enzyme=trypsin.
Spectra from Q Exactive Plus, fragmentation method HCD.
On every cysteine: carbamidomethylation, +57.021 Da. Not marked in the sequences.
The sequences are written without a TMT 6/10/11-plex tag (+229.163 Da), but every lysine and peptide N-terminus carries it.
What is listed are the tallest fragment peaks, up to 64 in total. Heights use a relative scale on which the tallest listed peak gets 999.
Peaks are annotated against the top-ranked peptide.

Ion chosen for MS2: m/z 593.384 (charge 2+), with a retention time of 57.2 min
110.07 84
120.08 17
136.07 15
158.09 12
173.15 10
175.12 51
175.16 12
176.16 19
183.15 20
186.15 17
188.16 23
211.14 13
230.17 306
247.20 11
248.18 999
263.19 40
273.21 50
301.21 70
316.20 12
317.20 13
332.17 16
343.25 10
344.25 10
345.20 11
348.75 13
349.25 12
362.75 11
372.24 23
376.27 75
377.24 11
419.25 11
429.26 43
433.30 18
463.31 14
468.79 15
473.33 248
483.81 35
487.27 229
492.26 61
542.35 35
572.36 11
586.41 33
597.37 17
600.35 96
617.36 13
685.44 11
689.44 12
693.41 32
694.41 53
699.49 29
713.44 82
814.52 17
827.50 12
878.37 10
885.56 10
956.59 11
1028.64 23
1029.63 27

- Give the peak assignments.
  y1 +K	376.27
y2 +P	473.33
y3 +L	586.41
y4 +I	699.49
y5 +D	814.52
y6 +A	885.56
b1 +A	301.21
b2 +A	372.24
b3 +D	487.27
b4 +I	600.35
b5 +L	713.44
a1	273.21
a2	344.25
a4	572.36
a5	685.44
cleaved tag	230.17

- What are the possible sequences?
  1. AADILPK	99%

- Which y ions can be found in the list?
  y1, y2, y3, y4, y5 and y6.